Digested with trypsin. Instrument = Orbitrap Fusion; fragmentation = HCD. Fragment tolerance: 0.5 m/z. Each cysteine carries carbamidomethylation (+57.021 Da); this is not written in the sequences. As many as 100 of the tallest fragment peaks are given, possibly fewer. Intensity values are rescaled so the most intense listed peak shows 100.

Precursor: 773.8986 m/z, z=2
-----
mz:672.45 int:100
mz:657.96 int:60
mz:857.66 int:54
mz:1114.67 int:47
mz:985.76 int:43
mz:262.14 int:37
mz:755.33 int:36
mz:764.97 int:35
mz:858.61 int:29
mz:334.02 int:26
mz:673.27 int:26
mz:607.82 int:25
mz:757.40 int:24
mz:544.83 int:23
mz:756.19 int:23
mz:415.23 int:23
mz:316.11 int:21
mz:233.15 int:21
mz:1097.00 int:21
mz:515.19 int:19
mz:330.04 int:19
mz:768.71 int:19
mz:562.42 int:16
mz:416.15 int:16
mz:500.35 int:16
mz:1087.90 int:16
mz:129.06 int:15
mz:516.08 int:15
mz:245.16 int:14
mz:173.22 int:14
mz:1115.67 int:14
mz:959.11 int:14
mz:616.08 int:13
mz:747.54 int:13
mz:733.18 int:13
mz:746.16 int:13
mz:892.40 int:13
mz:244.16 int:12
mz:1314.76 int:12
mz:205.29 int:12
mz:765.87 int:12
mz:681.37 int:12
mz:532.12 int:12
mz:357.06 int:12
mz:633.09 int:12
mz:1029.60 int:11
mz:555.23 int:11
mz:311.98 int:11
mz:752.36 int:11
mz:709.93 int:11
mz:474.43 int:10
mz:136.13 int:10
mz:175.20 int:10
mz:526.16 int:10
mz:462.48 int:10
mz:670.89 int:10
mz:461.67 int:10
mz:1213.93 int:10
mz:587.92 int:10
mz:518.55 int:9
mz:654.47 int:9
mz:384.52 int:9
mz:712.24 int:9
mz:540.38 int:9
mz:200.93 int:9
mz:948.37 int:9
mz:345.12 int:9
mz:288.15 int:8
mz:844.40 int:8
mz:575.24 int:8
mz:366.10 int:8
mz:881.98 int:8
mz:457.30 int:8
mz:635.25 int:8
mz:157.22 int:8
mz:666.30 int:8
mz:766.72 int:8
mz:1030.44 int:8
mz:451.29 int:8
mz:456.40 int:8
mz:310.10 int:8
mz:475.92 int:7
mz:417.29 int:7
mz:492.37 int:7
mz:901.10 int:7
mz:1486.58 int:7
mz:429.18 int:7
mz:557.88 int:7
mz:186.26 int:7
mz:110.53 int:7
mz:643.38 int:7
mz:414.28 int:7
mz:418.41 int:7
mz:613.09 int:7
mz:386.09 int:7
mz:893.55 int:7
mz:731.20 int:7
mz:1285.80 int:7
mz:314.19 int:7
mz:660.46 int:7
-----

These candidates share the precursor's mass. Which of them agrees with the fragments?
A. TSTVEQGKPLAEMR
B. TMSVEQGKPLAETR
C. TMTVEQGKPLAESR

Answer C: TMTVEQGKPLAESR. Per candidate, the matched b and y ions number 8 for A, 7 for B and 20 for C.

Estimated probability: 99%
Annotated peaks: 175.20 = y1; 262.14 = y2; 462.48 = y4; 575.24 = y5; 672.45 = y6; 857.66 = y8; 985.76 = y9; 1114.67 = y10; 557.88 = y10^2+; 1213.93 = y11; 1314.76 = y12; 657.96 = y12^2+; 233.15 = b2; 334.02 = b3; 562.42 = b5; 747.54 = b7; 1285.80 = b12; 643.38 = b12^2+; 157.22 = y1-18; 244.16 = y2-18; 245.16 = y2-17; 654.47 = y6-18; 316.11 = b3-18; 415.23 = b4-18; 205.29 = a2; 764.97 = precursor-18^2+; 858.61 = y8 13C; 1115.67 = y10 13C